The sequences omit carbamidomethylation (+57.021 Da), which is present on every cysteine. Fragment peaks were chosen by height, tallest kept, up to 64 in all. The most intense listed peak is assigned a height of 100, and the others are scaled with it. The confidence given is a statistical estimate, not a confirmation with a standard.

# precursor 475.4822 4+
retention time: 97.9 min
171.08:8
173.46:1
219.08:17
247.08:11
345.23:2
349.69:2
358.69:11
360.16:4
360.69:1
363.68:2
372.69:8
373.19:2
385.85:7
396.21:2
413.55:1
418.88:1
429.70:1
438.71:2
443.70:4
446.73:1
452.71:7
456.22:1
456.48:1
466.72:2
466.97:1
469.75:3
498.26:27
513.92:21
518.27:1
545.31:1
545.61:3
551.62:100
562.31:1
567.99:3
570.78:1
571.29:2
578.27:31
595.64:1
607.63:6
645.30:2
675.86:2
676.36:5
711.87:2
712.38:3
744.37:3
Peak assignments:
m/z 219.08: a2
m/z 247.08: b2
m/z 360.16: b3
m/z 360.69: y5++
m/z 363.68: b6-H2O++
m/z 372.69: b6++
m/z 373.19: int. GFAP
m/z 385.85: y9+++
m/z 396.21: y6++
m/z 418.88: y10+++
m/z 443.70: b7-H2O++
m/z 446.73: y14++++
m/z 452.71: b7++
m/z 469.75: y7++
m/z 498.26: y8++
m/z 513.92: y12+++
m/z 551.62: y13+++
m/z 578.27: y9++
m/z 645.30: b5
m/z 744.37: b6
Likeliest peptide: DMIREVCGFAPYERR
Confidence: 0.99
Modified residues: only the fixed ones; Elemental formula: C81H127N25O24S2; Monoisotopic mass: 1897.8927 Da; Error: +3.7 ppm; Share of listed intensity explained: 80%; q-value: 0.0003; From protein: Large ribosomal subunit protein eL36 (Rpl36, P47964); Residues: 42-56; Taxon: Mus musculus

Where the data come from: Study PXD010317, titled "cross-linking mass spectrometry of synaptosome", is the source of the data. Taxon: Mus musculus. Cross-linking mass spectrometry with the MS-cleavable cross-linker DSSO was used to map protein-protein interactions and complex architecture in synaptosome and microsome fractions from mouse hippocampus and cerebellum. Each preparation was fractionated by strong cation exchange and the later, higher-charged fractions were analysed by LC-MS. The sample: run type: fraction series; strain: C57BL/6; material: cerebellum; extract: synaptosome fraction; treatment: DSSO cross-linking; fraction: SCX fraction 19. Digestion protease: trypsin. Fragment spectra were generated by CID and measured on LTQ Orbitrap Elite.